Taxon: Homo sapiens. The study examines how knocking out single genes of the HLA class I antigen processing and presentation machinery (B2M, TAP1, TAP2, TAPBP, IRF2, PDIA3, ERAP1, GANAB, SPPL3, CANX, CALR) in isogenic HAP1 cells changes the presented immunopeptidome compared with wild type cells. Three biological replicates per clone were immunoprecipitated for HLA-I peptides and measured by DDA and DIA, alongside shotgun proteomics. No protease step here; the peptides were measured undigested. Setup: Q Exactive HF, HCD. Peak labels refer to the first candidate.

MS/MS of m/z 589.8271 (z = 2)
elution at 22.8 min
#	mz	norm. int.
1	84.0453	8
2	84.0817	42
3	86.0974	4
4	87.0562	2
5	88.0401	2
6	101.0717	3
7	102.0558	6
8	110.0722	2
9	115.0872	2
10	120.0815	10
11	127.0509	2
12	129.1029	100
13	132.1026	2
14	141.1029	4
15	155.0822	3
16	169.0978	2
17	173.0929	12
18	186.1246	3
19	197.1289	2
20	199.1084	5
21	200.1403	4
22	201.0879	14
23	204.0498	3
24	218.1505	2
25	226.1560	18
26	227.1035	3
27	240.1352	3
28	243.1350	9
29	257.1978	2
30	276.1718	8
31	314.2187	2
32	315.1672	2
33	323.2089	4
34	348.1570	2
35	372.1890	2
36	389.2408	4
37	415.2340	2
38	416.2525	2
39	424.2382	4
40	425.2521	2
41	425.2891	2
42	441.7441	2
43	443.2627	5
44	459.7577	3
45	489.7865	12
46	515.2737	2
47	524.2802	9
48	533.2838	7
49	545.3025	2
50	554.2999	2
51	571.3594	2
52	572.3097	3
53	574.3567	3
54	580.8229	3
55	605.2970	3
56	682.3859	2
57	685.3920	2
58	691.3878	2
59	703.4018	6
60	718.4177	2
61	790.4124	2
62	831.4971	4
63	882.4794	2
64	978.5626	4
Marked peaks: {"84.0453": "Imm-E-H2O", "84.0817": "Imm-K-NH3", "86.0974": "Imm-L/I", "102.0558": "Imm-E", "120.0815": "Imm-F", "132.1026": "y1", "173.0929": "a2", "201.0879": "b2", "243.1350": "y2-H2O", "314.2187": "internal GKK", "315.1672": "internal KEG", "348.1570": "b3", "389.2408": "y3", "416.2525": "y7 2+", "443.2627": "internal KEGK", "459.7577": "b8 2+", "489.7865": "y8 2+", "515.2737": "b9-H2O 2+", "524.2802": "b9 2+", "545.3025": "y9-H2O 2+", "574.3567": "y5", "580.8229": "p-H2O 2+", "605.2970": "b5", "685.3920": "y6-H2O", "703.4018": "y6", "790.4124": "b7", "831.4971": "y7", "978.5626": "y8"}
Best match: AEFKEGKKEL - high, 99%
Chemical formula: C53H87N13O17 | Calculated monoisotopic mass: 1177.6343 Da | Share of listed intensity explained: 46% | Bonds covered: 7 of 9 | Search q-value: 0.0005 | Organism: Homo sapiens | Observed mass: 1177.640 Da | Residues the ladder does not order: A1-E2, G6-K7